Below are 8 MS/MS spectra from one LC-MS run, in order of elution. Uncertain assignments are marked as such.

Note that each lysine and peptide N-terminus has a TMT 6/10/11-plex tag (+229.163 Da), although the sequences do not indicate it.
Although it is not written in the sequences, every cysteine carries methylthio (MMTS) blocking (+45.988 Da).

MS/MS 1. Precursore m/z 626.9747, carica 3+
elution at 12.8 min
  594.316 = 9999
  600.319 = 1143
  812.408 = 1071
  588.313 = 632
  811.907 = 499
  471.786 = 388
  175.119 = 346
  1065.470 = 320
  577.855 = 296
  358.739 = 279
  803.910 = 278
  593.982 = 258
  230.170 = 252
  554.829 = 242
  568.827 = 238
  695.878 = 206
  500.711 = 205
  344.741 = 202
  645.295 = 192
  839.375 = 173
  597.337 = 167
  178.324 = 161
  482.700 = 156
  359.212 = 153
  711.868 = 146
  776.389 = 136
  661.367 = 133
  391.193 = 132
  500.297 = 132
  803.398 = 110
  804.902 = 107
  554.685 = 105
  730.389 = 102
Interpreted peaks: 175.119 is y1 +R | 391.193 is y3 +SE | 359.212 is b1 +E | 358.739 is b2 2+ +K | 471.786 is b4 2+ +PE | 500.297 is b5 2+ +G | 568.827 is b6 2+ +H | 597.337 is b7 2+ +G | 661.367 is b8 2+ +Q | 645.295 is y6-H3PO4 | 839.375 is y8-H3PO4 | 1065.470 is y10-H3PO4 | 711.868 is y11-H3PO4 2+ | 695.878 is b9-H3PO4 2+ | 803.910 is b11-H3PO4 2+ | 594.316 is precursor-H3PO4 3+ | 230.170 is cleaved tag
ID: EKPEGHGQS[+79.9663]SER [98%]

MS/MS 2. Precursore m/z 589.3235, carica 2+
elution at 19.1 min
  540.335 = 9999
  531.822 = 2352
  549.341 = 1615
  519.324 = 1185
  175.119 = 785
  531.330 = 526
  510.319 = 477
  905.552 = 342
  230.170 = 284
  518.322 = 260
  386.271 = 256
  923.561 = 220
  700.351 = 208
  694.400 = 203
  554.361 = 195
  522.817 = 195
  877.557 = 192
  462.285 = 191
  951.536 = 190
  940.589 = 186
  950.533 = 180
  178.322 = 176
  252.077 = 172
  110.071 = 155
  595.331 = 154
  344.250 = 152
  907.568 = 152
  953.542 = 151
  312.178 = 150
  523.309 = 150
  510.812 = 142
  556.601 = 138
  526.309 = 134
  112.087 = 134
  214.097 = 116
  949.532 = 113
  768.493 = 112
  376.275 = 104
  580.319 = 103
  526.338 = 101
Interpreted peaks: 175.119 is y1 +R | 312.178 is y2 +H | 526.309 is y4 +LT | 386.271 is b1 +R | 595.331 is y5-H3PO4 | 694.400 is y6-H3PO4 | 554.361 is b3-H3PO4 | 768.493 is b5-H3PO4 | 905.552 is b6-H3PO4 | 540.335 is precursor-H3PO4 2+ | 580.319 is precursor-H2O 2+ | 110.071 is Imm-H | 112.087 is Imm-R-NH3 | 230.170 is cleaved tag
ID: RVS[+79.9663]LTHR [95%]

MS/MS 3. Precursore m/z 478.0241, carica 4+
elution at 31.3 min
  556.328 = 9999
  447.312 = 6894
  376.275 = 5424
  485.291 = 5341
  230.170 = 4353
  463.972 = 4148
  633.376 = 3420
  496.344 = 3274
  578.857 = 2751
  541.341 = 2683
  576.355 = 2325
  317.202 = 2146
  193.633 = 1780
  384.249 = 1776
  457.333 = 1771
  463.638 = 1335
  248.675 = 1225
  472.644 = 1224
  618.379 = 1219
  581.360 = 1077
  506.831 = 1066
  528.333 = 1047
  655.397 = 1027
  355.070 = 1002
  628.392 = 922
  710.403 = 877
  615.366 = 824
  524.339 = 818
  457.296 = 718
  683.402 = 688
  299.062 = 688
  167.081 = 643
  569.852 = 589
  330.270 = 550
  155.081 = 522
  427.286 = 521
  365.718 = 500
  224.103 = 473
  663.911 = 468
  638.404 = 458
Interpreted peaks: 376.275 is y1 +K | 447.312 is y2 +A | 576.355 is y3 +E | 633.376 is y4 +G | 365.718 is y5 2+ +P | 317.202 is b1 +S | 485.291 is b3 +PA | 556.328 is b4 +A | 655.397 is b5 +V | 506.831 is b6 2+ +K | 615.366 is y4-H2O | 578.857 is y7-H3PO4 2+ | 628.392 is y8-H3PO4 2+ | 663.911 is y9-H3PO4 2+ | 541.341 is b7-H3PO4 2+ | 618.379 is b9-H3PO4 2+ | 457.296 is a3 | 528.333 is a4 | 155.081 is internal-PG | 457.333 is internal-VK | 230.170 is cleaved tag
ID: SPAAVKS[+79.9663]PGEAK [99%]

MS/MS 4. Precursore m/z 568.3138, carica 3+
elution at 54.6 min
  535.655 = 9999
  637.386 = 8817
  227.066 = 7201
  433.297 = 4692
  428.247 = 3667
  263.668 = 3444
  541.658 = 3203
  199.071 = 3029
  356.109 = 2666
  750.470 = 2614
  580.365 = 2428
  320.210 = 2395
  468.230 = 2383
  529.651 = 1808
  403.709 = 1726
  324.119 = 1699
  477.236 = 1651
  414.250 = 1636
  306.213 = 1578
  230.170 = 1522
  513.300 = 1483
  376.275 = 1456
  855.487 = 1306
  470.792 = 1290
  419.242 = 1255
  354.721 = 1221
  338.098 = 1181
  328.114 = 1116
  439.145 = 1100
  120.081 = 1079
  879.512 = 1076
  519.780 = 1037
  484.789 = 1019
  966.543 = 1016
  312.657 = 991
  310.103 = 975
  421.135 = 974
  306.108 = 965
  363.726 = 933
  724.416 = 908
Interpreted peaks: 376.275 is y1 +K | 433.297 is y2 +G | 580.365 is y3 +F | 637.386 is y4 +G | 750.470 is y5 +I | 879.512 is y6 +E | 966.543 is y7 +S | 312.657 is b3 2+ +RAS[+79.9663] | 477.236 is b6 2+ +LSE | 263.668 is b3-H3PO4 2+ | 320.210 is b4-H3PO4 2+ | 363.726 is b5-H3PO4 2+ | 403.709 is b5-H2O 2+ | 855.487 is b6-H3PO4 | 428.247 is b6-H3PO4 2+ | 468.230 is b6-H2O 2+ | 484.789 is b7-H3PO4 2+ | 513.300 is b8-H3PO4 2+ | 535.655 is precursor-H3PO4 3+ | 120.081 is Imm-F | 230.170 is cleaved tag
ID: RAS[+79.9663]LSEIGFGK [99%]

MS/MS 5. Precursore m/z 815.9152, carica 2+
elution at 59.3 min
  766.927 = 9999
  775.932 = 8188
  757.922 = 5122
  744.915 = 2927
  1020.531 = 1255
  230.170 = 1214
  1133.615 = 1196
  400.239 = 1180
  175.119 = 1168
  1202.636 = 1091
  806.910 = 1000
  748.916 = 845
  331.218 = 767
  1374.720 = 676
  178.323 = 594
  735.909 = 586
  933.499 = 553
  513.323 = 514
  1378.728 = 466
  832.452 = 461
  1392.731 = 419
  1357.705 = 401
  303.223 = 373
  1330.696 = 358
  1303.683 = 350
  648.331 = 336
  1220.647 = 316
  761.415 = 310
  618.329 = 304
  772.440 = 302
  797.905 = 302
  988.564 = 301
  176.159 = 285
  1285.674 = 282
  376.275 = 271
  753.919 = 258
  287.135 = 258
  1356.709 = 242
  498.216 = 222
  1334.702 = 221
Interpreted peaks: 175.119 is y1 +R | 648.331 is y6 | 761.415 is y7 +L | 832.452 is y8 +A | 933.499 is y9 +T | 1020.531 is y10 +S | 1133.615 is y11 +L | 331.218 is b1 +T | 498.216 is b2 +S[+79.9663] | 287.135 is y2-NH3 | 1202.636 is y12-H3PO4 | 400.239 is b2-H3PO4 | 513.323 is b3-H3PO4 | 772.440 is b6-H3PO4 | 303.223 is a1 | 766.927 is precursor-H3PO4 2+ | 806.910 is precursor-H2O 2+ | 230.170 is cleaved tag
ID: TS[+79.9663]LSTALSSGLER [95%]

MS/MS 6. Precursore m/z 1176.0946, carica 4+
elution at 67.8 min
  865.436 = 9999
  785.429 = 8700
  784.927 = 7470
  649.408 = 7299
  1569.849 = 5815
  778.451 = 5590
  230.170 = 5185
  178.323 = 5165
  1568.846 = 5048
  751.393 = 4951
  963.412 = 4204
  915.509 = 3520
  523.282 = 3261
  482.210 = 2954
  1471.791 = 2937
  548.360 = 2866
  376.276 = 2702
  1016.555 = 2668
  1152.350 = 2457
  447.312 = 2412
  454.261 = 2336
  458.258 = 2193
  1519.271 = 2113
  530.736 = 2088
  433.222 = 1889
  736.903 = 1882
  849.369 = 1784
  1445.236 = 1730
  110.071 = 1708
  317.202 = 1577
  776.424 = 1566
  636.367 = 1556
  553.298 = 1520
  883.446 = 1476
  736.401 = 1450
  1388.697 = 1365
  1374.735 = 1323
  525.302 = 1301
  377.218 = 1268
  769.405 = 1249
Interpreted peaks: 376.276 is y1 +K | 447.312 is y2 +A | 548.360 is y3 +T | 649.408 is y4 +T | 778.451 is y5 +E | 915.509 is y6 +H | 458.258 is y6 2+ | 1016.555 is y7 +T | 377.218 is y8 3+ +L | 1374.735 is y11 +STG | 1471.791 is y12 +P | 736.401 is y12 2+ | 1568.846 is y13 +P | 784.927 is y13 2+ | 317.202 is b1 +S | 454.261 is b2 +H | 849.369 is b5 +S[+79.9663]LD | 963.412 is b6 +N | 482.210 is b6 2+ | 530.736 is b7 2+ +P | 523.282 is b3-H3PO4 | 636.367 is b4-H3PO4 | 751.393 is b5-H3PO4 | 865.436 is b6-H3PO4 | 433.222 is b6-H3PO4 2+ | 553.298 is internal-PPVTTG | 110.071 is Imm-H | 230.170 is cleaved tag | 736.903 is y12 2+ isotope | 785.429 is y13 2+ isotope | 1569.849 is y13 isotope
ID: SHS[+79.9663]LDNPPVTTGPSPEACKEQLLFPPSTGLTHETTAK [99%]

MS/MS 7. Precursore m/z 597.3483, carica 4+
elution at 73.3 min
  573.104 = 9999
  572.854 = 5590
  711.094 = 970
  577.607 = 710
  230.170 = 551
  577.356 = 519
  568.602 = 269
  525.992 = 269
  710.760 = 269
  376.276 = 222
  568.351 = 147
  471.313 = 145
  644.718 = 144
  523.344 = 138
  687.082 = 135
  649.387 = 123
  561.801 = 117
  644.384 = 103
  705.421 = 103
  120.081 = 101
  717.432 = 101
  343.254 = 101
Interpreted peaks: 376.276 is y1 +K | 523.344 is y2 +F | 343.254 is b1 +L | 471.313 is b2 +Q | 572.854 is precursor-H3PO4 4+ | 120.081 is Imm-F | 230.170 is cleaved tag | 573.104 is precursor-H3PO4 4+ isotope
ID: LQLELS[+79.9663]KVREEFK [90%]

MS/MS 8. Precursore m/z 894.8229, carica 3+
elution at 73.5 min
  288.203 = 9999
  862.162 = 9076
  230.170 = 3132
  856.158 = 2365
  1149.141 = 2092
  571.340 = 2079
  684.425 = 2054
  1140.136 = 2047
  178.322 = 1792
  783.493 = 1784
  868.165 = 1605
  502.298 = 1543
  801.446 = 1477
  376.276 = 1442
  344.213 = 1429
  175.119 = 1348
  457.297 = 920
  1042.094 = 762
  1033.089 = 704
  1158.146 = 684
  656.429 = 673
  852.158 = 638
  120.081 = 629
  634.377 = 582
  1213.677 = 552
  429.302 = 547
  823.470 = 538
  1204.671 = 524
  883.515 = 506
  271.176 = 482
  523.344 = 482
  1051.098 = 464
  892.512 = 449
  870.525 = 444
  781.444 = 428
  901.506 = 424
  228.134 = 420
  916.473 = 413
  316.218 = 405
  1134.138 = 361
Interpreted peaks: 175.119 is y1 +R | 288.203 is y2 +L | 502.298 is y4 +VD | 801.446 is y7 +LAD | 916.473 is y8 +D | 823.470 is y13 2+ | 344.213 is b1 +N | 457.297 is b2 +L | 571.340 is b3 +N | 684.425 is b4 +L | 783.493 is b5 +V | 870.525 is b6 +S | 271.176 is y2-NH3 | 892.512 is b13-H3PO4 2+ | 1042.094 is b16-H3PO4 2+ | 1149.141 is b18-H3PO4 2+ | 316.218 is a1 | 429.302 is a2 | 656.429 is a4 | 862.162 is precursor-H3PO4 3+ | 228.134 is internal-LN | 230.170 is cleaved tag
ID: NLNLVSS[+79.9663]TASIKDLADVDLR [80%]; or NLNLVSSTAS[+79.9663]IKDLADVDLR [10%]; or NLNLVSST[+79.9663]ASIKDLADVDLR [5%]
Localization is not certain.

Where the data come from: Organism of origin: Mus musculus. Conditions of this sample: strain: C57BL/6J; material: quadriceps muscle; extract: TiO2 phosphopeptide enrichment (acetyl-lysine flow-through); sex: female; mixed groups: young, aged, aged + Corylin, pooled reference. Proteins were proteolysed with trypsin. Spectra were acquired on Orbitrap Fusion Lumos.